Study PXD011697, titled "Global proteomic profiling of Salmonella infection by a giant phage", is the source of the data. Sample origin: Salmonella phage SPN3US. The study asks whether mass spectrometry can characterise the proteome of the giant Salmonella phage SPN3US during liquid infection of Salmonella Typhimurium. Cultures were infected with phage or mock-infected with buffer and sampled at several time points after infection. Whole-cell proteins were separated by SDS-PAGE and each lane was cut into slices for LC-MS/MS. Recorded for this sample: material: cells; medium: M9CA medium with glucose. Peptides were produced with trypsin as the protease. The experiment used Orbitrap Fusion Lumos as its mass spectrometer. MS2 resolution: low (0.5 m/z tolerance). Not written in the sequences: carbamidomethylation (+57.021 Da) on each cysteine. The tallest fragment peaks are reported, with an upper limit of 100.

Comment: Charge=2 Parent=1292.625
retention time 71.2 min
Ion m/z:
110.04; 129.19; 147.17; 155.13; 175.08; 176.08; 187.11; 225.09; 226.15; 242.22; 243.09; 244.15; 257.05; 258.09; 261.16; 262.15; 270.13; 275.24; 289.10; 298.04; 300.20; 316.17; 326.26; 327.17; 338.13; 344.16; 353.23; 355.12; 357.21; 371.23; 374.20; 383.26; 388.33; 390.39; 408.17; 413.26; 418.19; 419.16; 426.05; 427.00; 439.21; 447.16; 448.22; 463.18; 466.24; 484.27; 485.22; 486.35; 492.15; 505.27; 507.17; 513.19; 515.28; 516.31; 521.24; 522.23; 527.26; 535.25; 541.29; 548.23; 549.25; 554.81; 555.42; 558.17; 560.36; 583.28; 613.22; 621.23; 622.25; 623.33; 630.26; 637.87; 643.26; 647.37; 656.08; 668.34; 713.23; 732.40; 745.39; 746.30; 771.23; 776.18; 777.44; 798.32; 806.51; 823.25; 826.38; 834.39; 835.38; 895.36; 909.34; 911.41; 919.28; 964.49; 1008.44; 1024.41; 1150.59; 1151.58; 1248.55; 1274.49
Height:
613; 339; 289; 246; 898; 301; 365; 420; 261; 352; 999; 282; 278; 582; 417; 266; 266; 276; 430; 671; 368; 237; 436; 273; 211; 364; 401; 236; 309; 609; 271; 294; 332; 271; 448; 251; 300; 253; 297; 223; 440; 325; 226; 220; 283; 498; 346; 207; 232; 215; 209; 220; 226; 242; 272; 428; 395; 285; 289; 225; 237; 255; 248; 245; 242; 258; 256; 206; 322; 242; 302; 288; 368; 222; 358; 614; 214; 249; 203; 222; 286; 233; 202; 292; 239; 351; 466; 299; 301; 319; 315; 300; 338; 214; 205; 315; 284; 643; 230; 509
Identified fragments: 147.17 -> y1 +K | 371.23 -> y3 +HS | 484.27 -> y4 +L | 555.42 -> y5 +A | 668.34 -> y6 +L | 911.41 -> y8 +NE | 298.04 -> b2 +HC | 426.05 -> b3 +Q | 656.08 -> b5 +ET | 713.23 -> b6 +G | 826.38 -> b7 +L | 466.24 -> y4-H2O | 408.17 -> b3-H2O | 895.36 -> b8-H2O | 1008.44 -> b9-H2O | 270.13 -> a2 | 798.32 -> a7
Best match: HCQETGLSLSGLMMQNELALHSK [99%]
Modifications: only the fixed ones
Molecular formula: C107H178N32O36S3
Intensity explained: 20%
Backbone bonds with an ion: 11 of 22
Residues the ladder does not order: H1-C2, E4-T5, S8-Q15, N16-E17, H21-S22